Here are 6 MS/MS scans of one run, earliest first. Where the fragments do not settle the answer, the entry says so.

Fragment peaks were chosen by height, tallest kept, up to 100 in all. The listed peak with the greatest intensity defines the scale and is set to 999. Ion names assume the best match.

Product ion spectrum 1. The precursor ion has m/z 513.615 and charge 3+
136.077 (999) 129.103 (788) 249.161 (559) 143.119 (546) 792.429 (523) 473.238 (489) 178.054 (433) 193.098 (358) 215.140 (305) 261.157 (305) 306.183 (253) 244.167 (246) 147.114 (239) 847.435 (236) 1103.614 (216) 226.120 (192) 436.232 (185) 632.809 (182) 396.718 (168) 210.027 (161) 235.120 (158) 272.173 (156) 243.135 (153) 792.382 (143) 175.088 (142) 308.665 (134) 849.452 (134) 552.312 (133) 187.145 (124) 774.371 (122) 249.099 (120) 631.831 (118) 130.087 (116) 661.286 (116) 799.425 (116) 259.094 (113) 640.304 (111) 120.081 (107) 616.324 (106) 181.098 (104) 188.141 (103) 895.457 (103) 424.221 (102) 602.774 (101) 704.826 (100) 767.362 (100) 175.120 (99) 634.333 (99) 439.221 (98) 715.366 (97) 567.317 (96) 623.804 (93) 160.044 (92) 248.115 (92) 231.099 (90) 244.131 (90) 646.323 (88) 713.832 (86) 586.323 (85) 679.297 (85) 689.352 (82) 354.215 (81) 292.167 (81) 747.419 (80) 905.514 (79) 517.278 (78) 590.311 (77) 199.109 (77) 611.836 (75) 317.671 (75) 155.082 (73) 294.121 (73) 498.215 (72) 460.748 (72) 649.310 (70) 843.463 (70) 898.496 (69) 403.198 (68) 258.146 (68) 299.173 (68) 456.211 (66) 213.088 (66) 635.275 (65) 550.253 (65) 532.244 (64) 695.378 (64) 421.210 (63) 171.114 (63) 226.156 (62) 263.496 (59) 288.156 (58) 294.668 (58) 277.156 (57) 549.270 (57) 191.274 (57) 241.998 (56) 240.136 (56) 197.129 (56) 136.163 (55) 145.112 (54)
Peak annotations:
147.114  y1 +K
439.221  y3 +YE
567.317  y4 +K
695.378  y5 +Q
792.429  y6 +P
396.718  y6++
905.514  y7 +L
1103.614  y9 +PT
552.312  y9++
171.114  b1 +(cam)-I
299.173  b2 +Q
436.232  b3 +H
634.333  b5 +PT
317.671  b5++
747.419  b6 +L
129.103  y1-H2O
130.087  y1-NH3
258.146  y2-H2O
421.210  y3-H2O
611.836  y10-H2O++
616.324  b5-H2O
308.665  b5-H2O++
143.119  a1
354.215  int(PQK)
517.278  int(PQKY)
549.270  int(QKYE)
646.323  int(PQKYE)
136.077  imm Y
Assignment: (cam)-IQHPTLPQKYEK, 80%

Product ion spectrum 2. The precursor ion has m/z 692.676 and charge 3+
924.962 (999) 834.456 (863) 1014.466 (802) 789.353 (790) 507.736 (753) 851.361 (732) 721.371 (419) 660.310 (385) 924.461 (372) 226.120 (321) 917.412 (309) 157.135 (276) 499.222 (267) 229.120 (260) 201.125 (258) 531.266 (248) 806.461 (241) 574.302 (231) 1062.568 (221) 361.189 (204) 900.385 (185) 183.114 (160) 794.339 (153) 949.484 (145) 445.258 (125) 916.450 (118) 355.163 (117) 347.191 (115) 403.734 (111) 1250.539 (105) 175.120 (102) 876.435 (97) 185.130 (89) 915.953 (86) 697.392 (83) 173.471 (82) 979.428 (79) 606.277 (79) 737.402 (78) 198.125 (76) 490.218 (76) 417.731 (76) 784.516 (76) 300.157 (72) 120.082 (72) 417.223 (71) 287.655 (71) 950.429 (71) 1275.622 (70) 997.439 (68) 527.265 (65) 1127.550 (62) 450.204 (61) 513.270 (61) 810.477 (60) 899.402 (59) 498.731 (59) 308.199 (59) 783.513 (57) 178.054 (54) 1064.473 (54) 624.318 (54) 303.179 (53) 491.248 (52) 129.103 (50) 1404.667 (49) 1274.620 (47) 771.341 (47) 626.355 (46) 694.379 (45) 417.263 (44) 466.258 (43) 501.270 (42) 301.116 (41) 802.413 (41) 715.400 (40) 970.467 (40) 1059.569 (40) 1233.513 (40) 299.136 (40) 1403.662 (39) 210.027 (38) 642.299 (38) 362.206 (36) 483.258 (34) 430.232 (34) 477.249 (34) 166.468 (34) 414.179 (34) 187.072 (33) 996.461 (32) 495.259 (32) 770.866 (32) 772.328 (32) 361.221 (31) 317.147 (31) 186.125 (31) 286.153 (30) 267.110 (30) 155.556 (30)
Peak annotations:
175.120  y1 +R
303.179  y2 +Q
417.223  y3 +N
531.266  y4 +N
660.310  y5 +E
789.353  y6 +E
917.412  y7 +Q
1014.466  y8 +P
507.736  y8++
1127.550  y9 +L
1274.620  y10 +F
1403.662  y11 +E
770.866  y12++ +H
924.461  y15++ +PPL
229.120  b2 +LD
802.413  b7
949.484  b8 +F
1062.568  b9 +L
286.153  y2-NH3
642.299  y5-H2O
771.341  y6-H2O
772.328  y6-NH3
899.402  y7-H2O
900.385  y7-NH3
450.204  y7-H2O++
996.461  y8-H2O
997.439  y8-NH3
498.731  y8-H2O++
499.222  y8-NH3++
915.953  y15-NH3++
201.125  a2
198.125  int(PQ-CO)
226.120  int(PQ)
267.110  int(HE)
308.199  int(PPL)
355.163  int(PQE)
414.179  int(HEF)
445.258  int(PPLH)
477.249  int(PLHE)
527.265  int(LHEF)
574.302  int(PPLHE)
624.318  int(PLHEF)
721.371  int(PPLHEF)
737.402  int(PLHEFL)
120.082  imm F
916.450  y15-NH3++ iso1
1275.622  y10 iso1
1404.667  y11 iso1
Assignment: LDPPLHEFLPQEENNQR, 99%
Bonds covered: 13 of 16

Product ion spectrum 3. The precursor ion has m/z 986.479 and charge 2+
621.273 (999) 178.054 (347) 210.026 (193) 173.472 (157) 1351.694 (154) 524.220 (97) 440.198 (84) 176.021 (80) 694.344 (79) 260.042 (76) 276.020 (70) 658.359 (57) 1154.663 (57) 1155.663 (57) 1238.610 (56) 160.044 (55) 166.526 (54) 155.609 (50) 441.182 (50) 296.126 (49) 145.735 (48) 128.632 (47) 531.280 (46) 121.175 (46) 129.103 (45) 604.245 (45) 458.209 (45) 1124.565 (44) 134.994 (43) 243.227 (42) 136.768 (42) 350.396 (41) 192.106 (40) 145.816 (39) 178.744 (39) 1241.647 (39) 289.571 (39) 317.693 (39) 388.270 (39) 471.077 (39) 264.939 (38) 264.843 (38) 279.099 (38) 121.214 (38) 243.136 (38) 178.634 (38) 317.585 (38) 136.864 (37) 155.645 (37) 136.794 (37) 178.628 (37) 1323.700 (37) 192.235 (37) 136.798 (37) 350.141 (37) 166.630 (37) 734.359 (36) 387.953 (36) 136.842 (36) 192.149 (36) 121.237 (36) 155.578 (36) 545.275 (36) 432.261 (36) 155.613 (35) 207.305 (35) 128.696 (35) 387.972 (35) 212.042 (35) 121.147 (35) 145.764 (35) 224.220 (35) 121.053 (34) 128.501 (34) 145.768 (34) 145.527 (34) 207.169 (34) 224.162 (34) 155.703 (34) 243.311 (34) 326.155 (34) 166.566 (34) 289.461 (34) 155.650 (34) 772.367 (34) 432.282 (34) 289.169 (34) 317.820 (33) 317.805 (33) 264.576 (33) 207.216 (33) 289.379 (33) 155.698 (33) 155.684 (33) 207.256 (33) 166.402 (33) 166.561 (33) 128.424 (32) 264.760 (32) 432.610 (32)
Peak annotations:
296.126  y2 +NY
524.220  y4 +PM
621.273  y5 +P
734.359  y6 +L
531.280  b5
694.344  b6 +Y
1124.565  b10
1238.610  b11 +N
1351.694  b12 +L
279.099  y2-NH3
604.245  y5-NH3
1323.700  a12
326.155  int(PPM)
440.198  int(PPMN)
545.275  int(PYGIN)
658.359  int(PYGINL)
Assignment: SSLKDYPYGINLPPMNY, 90%
Bonds covered: 7 of 16

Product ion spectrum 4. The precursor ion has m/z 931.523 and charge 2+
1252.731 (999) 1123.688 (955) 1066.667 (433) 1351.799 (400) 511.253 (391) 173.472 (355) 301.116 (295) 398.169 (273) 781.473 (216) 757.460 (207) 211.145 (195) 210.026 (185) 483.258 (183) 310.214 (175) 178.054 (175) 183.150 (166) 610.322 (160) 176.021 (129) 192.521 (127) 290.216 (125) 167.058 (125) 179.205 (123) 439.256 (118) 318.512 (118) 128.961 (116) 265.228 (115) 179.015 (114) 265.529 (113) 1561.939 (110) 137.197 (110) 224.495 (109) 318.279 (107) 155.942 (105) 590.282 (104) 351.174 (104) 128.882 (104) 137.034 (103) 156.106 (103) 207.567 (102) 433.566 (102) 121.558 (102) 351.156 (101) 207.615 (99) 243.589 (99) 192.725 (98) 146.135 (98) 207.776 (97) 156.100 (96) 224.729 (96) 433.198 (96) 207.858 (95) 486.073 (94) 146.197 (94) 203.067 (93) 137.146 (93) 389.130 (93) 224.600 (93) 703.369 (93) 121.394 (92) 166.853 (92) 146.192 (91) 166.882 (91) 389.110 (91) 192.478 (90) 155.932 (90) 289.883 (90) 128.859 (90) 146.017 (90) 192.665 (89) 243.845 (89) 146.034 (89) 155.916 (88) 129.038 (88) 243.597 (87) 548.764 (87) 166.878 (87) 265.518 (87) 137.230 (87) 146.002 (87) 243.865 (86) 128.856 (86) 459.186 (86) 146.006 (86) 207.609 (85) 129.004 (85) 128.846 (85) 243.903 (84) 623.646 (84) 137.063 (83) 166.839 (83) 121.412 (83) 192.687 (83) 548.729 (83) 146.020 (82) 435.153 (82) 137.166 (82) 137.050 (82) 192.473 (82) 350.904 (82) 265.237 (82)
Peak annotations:
757.460  y6
1066.667  y9 +PLV
1123.688  y10 +G
1252.731  y11 +E
1351.799  y12 +V
1561.939  y14 +PL
781.473  y14++
301.116  b3 +(cam)-AGD
398.169  b4 +P
511.253  b5 +L
610.322  b6 +V
483.258  a5
310.214  int(PLV)
439.256  int(PLVE)
Assignment: (cam)-AGDPLVEGPLVLQDILR, 40%

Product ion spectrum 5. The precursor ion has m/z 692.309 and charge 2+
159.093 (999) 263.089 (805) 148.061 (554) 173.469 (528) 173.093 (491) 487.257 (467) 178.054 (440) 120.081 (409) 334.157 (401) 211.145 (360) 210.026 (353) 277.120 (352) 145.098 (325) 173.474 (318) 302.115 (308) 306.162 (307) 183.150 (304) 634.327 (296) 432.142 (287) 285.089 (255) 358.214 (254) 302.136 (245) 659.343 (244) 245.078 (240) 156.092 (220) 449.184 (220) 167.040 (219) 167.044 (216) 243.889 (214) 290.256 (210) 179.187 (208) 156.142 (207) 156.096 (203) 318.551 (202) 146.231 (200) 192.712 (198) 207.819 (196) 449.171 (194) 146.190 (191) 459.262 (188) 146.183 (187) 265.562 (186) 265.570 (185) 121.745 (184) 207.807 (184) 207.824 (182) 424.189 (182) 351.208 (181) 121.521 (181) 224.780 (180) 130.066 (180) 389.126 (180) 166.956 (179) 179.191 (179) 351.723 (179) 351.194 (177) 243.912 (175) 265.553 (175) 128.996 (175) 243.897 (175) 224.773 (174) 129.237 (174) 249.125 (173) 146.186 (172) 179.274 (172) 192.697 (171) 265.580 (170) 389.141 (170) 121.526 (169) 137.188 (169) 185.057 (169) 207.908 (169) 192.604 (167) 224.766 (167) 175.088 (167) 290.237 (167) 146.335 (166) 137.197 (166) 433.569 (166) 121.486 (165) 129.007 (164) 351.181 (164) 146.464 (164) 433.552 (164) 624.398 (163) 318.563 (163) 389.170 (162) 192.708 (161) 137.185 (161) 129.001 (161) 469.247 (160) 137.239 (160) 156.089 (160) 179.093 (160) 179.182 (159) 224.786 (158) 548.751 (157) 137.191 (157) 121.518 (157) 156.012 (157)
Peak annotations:
148.061  y1 +E
263.089  y2 +D
449.171  y3 +W
173.093  b2 +TA
302.136  b3 +E
659.343  b6 +PLF
245.078  y2-H2O
145.098  a2
120.081  imm F
159.093  imm W
Assignment: TAEPLFEFWDE, 99%
Bonds covered: 6 of 10

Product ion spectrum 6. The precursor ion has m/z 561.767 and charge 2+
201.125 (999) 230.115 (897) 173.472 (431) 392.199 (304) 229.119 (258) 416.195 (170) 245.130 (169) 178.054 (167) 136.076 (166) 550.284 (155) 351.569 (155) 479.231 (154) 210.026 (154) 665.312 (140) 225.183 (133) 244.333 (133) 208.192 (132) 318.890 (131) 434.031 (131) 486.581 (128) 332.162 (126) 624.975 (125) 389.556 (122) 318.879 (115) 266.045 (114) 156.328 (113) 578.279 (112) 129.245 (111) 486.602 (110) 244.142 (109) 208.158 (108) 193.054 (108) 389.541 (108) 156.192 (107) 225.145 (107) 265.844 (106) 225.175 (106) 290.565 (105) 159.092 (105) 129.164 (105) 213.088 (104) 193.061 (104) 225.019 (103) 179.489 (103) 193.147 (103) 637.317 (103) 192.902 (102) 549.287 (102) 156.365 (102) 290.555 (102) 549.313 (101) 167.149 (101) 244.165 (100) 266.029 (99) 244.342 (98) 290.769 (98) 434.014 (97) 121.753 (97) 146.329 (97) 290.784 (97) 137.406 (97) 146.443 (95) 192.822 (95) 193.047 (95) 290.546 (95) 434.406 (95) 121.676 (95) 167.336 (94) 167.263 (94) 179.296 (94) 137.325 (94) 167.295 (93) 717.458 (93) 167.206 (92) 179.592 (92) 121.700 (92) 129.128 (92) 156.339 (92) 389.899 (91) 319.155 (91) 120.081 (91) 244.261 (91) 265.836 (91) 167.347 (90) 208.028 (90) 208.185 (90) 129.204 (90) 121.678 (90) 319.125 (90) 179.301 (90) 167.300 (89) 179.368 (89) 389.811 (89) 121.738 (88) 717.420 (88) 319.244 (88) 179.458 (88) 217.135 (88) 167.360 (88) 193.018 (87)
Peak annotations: none
Assignment: none found

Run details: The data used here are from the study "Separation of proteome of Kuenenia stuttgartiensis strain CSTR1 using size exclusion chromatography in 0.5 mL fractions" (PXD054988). The origin of the sample is Candidatus Kuenenia stuttgartensis. French press lysis, SEC (Superdex 200, 100 mM ammonium bicarbonate), GAPDH internal standard, DTT/IAA, trypsin digestion, C18 desalting, nano-LC-MS/MS on Orbitrap Fusion, 60 min gradient. Sample conditions: run type: fraction series; strain: CSTR1; material: cell extract; extract: size exclusion fraction F3 (0.5 mL); fraction: F3. Peptides were produced with trypsin as the protease. Data were collected with HCD fragmentation on Orbitrap Fusion.